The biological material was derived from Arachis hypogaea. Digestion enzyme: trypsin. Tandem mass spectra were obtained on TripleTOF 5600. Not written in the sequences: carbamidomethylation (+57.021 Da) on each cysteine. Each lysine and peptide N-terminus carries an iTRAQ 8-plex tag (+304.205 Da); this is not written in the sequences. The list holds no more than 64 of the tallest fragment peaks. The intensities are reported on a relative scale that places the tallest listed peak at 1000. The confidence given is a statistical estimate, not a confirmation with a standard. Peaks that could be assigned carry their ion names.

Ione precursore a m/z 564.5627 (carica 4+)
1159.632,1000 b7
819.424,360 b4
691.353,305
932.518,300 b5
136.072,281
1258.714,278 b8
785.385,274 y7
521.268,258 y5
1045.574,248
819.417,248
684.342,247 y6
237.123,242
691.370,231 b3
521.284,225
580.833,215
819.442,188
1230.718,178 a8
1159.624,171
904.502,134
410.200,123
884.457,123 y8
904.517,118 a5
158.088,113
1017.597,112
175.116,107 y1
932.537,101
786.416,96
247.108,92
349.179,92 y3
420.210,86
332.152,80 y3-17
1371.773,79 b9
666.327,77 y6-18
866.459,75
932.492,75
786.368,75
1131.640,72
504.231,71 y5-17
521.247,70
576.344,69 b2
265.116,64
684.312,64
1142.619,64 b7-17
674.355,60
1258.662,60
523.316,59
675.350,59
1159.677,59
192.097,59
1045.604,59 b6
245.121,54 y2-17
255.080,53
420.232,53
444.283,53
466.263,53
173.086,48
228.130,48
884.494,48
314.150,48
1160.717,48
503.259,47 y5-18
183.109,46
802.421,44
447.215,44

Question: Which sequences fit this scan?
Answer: RDDQILNVLVTYTASSR - 99%

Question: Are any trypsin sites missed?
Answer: Yes: after R1 (1 in all).

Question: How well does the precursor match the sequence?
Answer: The calculated value is m/z 564.5629, and the resulting error is -0.3 ppm.

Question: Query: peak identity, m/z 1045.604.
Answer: m/z: 1045.604 | Ion: b6 | Description: the first 6 residues (RDDQIL), charge 1+